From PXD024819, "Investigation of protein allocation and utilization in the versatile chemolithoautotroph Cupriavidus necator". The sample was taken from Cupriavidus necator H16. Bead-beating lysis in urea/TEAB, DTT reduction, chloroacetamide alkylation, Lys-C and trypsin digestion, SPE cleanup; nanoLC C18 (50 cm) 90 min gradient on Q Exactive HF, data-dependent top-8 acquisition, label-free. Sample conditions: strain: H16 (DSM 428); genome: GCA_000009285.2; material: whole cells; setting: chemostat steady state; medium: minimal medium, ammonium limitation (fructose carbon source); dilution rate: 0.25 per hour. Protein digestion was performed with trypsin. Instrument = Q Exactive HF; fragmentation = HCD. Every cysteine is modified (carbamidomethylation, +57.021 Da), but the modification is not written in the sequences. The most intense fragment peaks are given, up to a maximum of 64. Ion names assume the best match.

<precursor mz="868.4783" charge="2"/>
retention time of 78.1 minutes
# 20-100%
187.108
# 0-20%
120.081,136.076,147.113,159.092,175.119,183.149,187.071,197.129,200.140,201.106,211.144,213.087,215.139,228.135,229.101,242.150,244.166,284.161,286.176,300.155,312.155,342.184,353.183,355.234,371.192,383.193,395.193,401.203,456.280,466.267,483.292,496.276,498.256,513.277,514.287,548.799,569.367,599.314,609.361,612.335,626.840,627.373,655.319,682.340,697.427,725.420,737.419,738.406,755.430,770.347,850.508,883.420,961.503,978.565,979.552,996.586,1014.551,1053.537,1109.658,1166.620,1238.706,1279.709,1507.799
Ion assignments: 187.108 y2+ +PA | 286.176 y3+ +V | 498.256 y5+ +PD | 187.071 b2+ +DA | 300.155 b3+ +I | 401.203 b4+ +T | 514.287 b5+ +L | 627.373 b6+ +L | 755.430 b7+ +Q | 1109.658 b10+ +LQL | 1238.706 b11+ +E | 383.193 b4-H2O+ | 496.276 b5-H2O+ | 609.361 b6-H2O+ | 737.419 b7-H2O+ | 738.406 b7-NH3+ | 850.508 b8-H2O+ | 978.565 b9-H2O+ | 979.552 b9-NH3+ | 197.129 int VP | 213.087 int PD | 215.139 int IT | 242.150 int LQ | 312.155 int PDV | 353.183 int QLE-H2O | 355.234 int LLQ | 371.192 int QLE | 456.280 int TLLQ | 483.292 int LQLQ
ID: DAITLLQLQLEPDVPA 95%
Monoisotopic mass: 1734.9404 Da; Share of listed intensity explained: 71%; Cleavages seen: 10 of 15; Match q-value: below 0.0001; From protein: DUF465 domain-containing protein (H16_A1431, Q0KBQ5); Location: 52-67; Species: Cupriavidus necator; Neutral mass: 1734.942 Da